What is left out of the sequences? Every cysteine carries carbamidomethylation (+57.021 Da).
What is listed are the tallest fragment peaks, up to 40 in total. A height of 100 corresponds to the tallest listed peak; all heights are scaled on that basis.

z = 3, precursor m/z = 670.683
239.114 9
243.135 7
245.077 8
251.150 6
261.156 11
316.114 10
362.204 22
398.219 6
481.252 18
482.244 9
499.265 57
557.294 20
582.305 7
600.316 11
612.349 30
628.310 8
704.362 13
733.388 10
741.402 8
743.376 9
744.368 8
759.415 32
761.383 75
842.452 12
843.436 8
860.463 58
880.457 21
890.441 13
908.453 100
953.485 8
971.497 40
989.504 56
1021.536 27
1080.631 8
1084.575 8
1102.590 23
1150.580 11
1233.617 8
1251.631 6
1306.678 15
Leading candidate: KLDEAFGFLETFLHTNK - secure
Modified residues: none | Molecular formula: C94H140N22O27 | Intensity explained: 93% | Backbone bonds with an ion: 11 of 16 | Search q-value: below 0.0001 | Protein: GST C-terminal domain-containing protein (g.28382, A0A1B6G3T1) | Observed mass: 2009.027 Da
Peaks accounted for: 239.114 int. HT, 243.135 int. LE, 245.077 int. DE, 251.150 int. LH, 261.156 y(2), 316.114 int. DEA, 362.204 y(3), 398.219 int. FLH, 481.252 y(4)-H2O, 499.265 y(4), 557.294 b(5), 612.349 y(5), 704.362 b(6), 733.388 a(7), 741.402 y(6)-H2O, 743.376 b(7)-H2O, 759.415 y(6), 761.383 b(7), 842.452 y(7)-H2O, 843.436 y(7)-NH3, 860.463 y(7), 880.457 a(8), 890.441 b(8)-H2O, 908.453 b(8), 971.497 y(8)-H2O, 989.504 y(8), 1021.536 b(9), 1084.575 y(9)-H2O, 1102.590 y(9), 1150.580 b(10), 1233.617 b(11)-H2O, 1251.631 b(11), 1306.678 y(11)

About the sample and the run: The sample: organism: Cuerna striata; material: spermatostyles (pooled from several males); extract: SDS-PAGE gel slice, in-gel tryptic digest; fraction: gel slice 2. Digestion of the proteins employed trypsin. Which instrument? Orbitrap Fusion Lumos.